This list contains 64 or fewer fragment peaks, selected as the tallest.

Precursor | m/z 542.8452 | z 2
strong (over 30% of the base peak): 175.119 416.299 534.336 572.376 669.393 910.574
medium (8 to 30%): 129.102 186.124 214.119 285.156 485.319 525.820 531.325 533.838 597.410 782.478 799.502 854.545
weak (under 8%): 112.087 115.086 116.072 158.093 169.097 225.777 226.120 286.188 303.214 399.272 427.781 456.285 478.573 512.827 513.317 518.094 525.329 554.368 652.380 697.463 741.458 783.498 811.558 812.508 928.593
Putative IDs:
#1 NVAVK(me3)DLKR, 0.85
Mods: trimethylation on K5; Formula: C48H89N15O13; Precursor mass error: -0.5 ppm; Explained intensity: 76%; Stretches of unproven order: N1-V2, V4-K5
Peak labels:
112.087 immonium R-NH3
158.093 y1-NH3
175.119 y1
186.124 a2
214.119 b2
285.156 b3
286.188 y2-NH3
303.214 y2
399.272 y3-NH3
416.299 y3
427.781 y7-NH3^2
456.285 internal AVK(me3)D
513.317 y4-H2O
531.325 y4
533.838 prec-H2O^2
534.336 prec-NH3^2
554.368 b5
669.393 b6
782.478 b7
854.545 y7-NH3
910.574 b8

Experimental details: Source organism: Triticum aestivum. Recorded for this sample: material: protoplasts; genotype: transient expression of TaSGT1-GFP; treatment: bait TaSGT1-GFP; time: 16 h after transfection; extract: immunoprecipitation eluate. The enzyme used for digestion was trypsin. Which fragmentation method? HCD.